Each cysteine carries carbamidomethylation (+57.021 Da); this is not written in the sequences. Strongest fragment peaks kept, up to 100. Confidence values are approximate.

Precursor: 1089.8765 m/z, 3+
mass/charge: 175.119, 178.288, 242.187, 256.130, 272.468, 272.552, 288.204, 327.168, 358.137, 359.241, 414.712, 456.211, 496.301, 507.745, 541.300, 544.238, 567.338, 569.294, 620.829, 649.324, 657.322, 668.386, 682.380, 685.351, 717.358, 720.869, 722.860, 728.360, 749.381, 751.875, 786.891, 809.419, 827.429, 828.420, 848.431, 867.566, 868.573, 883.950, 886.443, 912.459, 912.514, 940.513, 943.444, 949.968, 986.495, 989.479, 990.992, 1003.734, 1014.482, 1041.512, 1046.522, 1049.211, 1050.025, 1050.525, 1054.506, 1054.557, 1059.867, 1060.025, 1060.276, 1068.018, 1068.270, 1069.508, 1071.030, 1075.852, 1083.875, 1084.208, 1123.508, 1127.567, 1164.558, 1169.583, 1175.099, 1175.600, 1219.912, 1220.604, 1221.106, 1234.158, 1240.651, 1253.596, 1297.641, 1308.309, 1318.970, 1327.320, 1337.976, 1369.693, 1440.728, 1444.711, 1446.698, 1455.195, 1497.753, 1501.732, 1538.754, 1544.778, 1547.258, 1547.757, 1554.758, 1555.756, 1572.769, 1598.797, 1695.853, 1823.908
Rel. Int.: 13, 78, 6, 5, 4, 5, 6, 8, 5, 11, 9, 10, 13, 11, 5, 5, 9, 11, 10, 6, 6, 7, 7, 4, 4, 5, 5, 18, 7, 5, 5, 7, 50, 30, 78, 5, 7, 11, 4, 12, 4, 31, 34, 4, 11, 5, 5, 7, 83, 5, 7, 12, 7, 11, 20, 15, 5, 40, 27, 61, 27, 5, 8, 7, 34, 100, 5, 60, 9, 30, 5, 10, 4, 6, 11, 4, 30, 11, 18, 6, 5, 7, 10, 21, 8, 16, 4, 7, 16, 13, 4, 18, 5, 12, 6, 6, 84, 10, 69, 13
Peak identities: y1 at 175.119, y2 at 288.204, y3 at 359.241, y4 at 496.301, y5 at 567.338, y6 at 668.386, y7 at 828.420, y7^2 at 414.712, y8 at 943.444, y9 at 1014.482, y9^2 at 507.745, y10 at 1127.567, y11 at 1240.651, y11^2 at 620.829, y12 at 1369.693, y12^2 at 685.351, y13 at 1440.728, y13^2 at 720.869, y14 at 1497.753, y14^2 at 749.381, y15 at 1598.797, y16 at 1695.853, y16^2 at 848.431, y17^2 at 883.950, y18 at 1823.908, y18^2 at 912.459, y20^2 at 1050.025, y22^2 at 1164.558, y23^2 at 1221.106, b4 at 544.238, b5 at 657.322, b6 at 728.360, b7 at 827.429, b8 at 940.513, b9 at 1054.557, b10 at 1169.583, b11 at 1297.641, b11^2 at 649.324, b12 at 1444.711, b12^2 at 722.860, b13 at 1501.732, b14 at 1572.769, b14^2 at 786.891, b18^2 at 949.968, b20^2 at 1071.030, b23^2 at 1220.604, b27^2 at 1455.195, b29^2 at 1547.258, y20-NH3^2 at 1041.512, b7-H2O at 809.419, b14-H2O at 1554.758, b14-NH3 at 1555.756, b29-NH3^2 at 1538.754, a8 at 912.514, a14 at 1544.778, parent-H2O^3 at 1083.875, parent-NH3^3 at 1084.208, int. PTG at 256.130, int. GAPT at 327.168, int. NDQ at 358.137, int. PTGAE at 456.211, int. PTGAEL at 569.294, y20^2 13C at 1050.525, b29^2 13C at 1547.757
Peptide: EREELAVINDQFGAPTGAELLADCTAHAIR
Confidence: 99%
Modifications: only the fixed ones | Formula: C139H223N41O48S | Error: +2.7 ppm | Intensity explained: 73% | Protein: dTDP-4-dehydrorhamnose reductase (rfbD, P37760) | Species: Escherichia coli | Observed mass: 3266.608 Da

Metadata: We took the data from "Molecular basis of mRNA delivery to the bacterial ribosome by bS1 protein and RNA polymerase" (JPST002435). The sample material stems from Escherichia coli. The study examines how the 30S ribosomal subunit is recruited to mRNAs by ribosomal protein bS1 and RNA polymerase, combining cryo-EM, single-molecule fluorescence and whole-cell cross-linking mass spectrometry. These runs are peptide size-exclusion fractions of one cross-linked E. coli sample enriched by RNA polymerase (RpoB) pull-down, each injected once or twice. Recorded for this sample: fraction: peptide SEC fraction 6. Enzymatic digestion was performed using trypsin. Spectra were acquired by HCD fragmentation; the instrument was Orbitrap Fusion Lumos.